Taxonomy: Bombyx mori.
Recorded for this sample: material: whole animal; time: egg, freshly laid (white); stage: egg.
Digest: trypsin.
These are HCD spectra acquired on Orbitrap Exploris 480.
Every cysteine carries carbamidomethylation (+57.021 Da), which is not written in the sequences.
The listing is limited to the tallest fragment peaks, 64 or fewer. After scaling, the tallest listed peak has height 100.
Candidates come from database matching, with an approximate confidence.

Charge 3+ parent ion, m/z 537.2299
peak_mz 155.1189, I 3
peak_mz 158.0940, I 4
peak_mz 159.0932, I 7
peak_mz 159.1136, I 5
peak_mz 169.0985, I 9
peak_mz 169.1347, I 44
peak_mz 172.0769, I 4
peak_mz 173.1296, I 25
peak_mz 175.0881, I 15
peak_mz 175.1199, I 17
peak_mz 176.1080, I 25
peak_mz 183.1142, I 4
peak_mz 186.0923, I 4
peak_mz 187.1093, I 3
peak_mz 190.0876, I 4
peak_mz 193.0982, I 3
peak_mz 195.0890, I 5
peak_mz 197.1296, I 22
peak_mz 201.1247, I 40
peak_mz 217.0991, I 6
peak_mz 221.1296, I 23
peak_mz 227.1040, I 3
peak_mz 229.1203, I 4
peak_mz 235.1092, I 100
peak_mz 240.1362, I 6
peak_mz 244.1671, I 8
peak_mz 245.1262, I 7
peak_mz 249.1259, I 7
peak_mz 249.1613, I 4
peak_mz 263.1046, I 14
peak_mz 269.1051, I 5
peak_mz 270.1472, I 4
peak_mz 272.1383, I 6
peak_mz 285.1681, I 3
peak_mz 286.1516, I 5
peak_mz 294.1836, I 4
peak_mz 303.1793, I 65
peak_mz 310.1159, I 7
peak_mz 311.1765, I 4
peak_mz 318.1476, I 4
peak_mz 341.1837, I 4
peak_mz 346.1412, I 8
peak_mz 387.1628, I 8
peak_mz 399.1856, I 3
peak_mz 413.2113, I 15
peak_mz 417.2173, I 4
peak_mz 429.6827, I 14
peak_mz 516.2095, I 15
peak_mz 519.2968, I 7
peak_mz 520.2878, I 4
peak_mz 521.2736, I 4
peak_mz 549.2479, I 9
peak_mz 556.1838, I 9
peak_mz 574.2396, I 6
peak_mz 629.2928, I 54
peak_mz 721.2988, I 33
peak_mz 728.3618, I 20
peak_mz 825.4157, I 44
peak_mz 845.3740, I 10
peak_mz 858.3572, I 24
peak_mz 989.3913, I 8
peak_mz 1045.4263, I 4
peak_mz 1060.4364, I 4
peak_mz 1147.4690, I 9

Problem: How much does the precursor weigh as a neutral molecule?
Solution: By the relation M = (m/z − 1.00728) × 3, M is 1608.668 Da.

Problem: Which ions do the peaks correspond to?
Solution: y(1) 175.1199, y(2) 303.1793, y(4) 549.2479, y(6) 721.2988, y(7) 858.3572, y(7)++ 429.6827, y(8) 989.3913, y(9) 1060.4364, y(10) 1147.4690, y(10)++ 574.2396, b(2) 263.1046, y(1)-NH3 158.0940, y(2)-H2O 285.1681, y(2)-NH3 286.1516, b(3)-H2O 346.1412, a(2) 235.1092, int HGD 310.1159

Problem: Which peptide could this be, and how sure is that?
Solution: DFTVSAMHGDMDQR
Confidence: almost certain

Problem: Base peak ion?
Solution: The peak at m/z 235.1092 belongs to a(2), i.e. the first 2 residues (DF), charge 1+, minus CO.

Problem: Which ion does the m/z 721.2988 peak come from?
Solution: m/z 721.2988, ion y(6), the last 6 residues (GDMDQR), charge 1+.